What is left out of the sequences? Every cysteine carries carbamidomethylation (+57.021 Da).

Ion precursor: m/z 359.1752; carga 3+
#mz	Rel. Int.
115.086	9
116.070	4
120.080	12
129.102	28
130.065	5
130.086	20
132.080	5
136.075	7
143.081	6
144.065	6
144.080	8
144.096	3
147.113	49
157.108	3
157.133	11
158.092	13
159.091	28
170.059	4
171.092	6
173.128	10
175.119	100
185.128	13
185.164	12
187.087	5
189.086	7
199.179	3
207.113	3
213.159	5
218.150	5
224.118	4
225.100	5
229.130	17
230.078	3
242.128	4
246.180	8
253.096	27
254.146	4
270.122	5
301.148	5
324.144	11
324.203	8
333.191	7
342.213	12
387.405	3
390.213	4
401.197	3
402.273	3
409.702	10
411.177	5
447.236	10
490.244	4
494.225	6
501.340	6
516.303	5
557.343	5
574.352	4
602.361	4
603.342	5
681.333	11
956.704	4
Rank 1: AWHSFGGWK, firm, 99%
Mods: none
Chemical formula: C53H66N14O11
Theoretical neutral mass: 1074.5035 Da
Precursor error: +0.2 ppm
Share of listed intensity explained: 34%
Bond coverage: 6 of 8
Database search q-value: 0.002
Taxon: Cupriavidus metallidurans
Neutral mass: 1074.504 Da
Cleavage: one end was not made by the enzyme
Assignments: 147.113 y1, 333.191 y2, 390.213 y3, 447.236 y4, 224.118 y4(2+), 681.333 y6, 409.702 y7(2+), 129.102 y1-H2O, 130.086 y1-NH3, 494.225 y8-NH3(2+), 189.086 b3-H2O(2+), 411.177 WHS internal, 120.080 imm. F, 159.091 imm. W

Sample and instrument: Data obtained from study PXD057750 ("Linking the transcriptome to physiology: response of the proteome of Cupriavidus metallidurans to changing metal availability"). The biological material was derived from Cupriavidus metallidurans CH34. Recorded for this sample: medium: Tris-buffered mineral salt medium with sodium gluconate. The proteins were cleaved with trypsin. For these measurements the instrument was Orbitrap Exploris 480 and fragmentation was done by HCD.